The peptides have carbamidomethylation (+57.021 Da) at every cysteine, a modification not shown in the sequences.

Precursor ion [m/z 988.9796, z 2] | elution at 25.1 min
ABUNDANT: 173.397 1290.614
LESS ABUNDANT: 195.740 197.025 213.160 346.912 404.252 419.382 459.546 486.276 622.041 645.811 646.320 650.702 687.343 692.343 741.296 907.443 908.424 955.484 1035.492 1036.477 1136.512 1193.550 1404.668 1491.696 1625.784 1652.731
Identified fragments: y4 at 404.252; y7 at 692.343; y9 at 907.443; y11 at 1035.492; y13 at 1193.550; y14 at 1290.614; y14++ at 645.811; y15 at 1404.668; y16 at 1491.696; b2 at 213.160; b4 at 486.276; b6 at 687.343
Top candidate: VLICSNPGTGASQCGAGISK, probability 90%
Modifications: only the fixed ones | Monoisotopic mass: 1975.9455 Da | Precursor error: -0.5 ppm | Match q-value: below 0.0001 | From protein: Bacterial extracellular solute-binding protein (FEAC_02050, A0A0D8FX36) | Protein positions: 421-440 | Observed mass: 1975.945 Da

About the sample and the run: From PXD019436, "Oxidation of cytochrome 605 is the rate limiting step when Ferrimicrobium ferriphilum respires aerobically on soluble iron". The sample originates from Ferrimicrobium acidiphilum DSM 19497. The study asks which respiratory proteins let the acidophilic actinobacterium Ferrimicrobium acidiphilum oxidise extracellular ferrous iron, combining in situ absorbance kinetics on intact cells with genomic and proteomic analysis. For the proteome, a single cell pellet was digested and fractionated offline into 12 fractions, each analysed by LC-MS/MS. Sample conditions: run type: fraction series; strain: DSM 19497; material: cells; fraction: basic reverse phase fraction 09. enzyme=trypsin. Instrument = Orbitrap Fusion; fragmentation = HCD.